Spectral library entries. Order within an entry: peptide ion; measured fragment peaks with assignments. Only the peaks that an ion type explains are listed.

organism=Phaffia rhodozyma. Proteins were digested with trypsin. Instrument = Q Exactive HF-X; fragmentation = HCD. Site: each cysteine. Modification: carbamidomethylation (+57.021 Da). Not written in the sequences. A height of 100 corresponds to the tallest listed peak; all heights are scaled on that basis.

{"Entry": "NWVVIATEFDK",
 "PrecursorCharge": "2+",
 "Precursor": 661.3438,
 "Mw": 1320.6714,
 "masses": [1021.557, 922.491, 823.418, 710.335, 639.298, 538.250, 499.266, 409.208, 400.197, 383.170, 301.129, 284.103, 283.118, 273.134, 262.139, 199.144, 159.092, 147.113, 130.086, 129.102, 120.081],
 "heights": [63, 72, 42, 30, 22, 7, 7, 20, 64, 9, 76, 17, 13, 100, 5, 5, 22, 25, 10, 26, 46],
 "annotation": ["y9", "y8", "y7", "y6", "y5", "y4", "b4", "y3", "b3", "b3-17", "b2", "b2-17", "b2-18", "a2", "y2", "internal-VV", "Imm-W", "y1", "y1-17", "y1-18", "Imm-F"]}
Estimated confidence: 99%

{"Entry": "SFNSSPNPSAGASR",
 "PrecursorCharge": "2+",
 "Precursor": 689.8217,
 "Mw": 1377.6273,
 "masses": [1144.533, 1030.491, 943.459, 856.427, 759.373, 645.331, 505.204, 428.717, 418.171, 390.209, 349.150, 235.108, 207.113, 200.103, 175.119, 120.081],
 "heights": [8, 17, 18, 100, 6, 34, 5, 11, 5, 7, 8, 17, 27, 5, 9, 5],
 "annotation": ["y12", "y11", "y10", "y9", "y8", "y7", "b5-18", "y9^2", "b4-18", "y4", "b3", "b2", "a2", "internal-AGA", "y1", "Imm-F"]}
Estimated confidence: 99%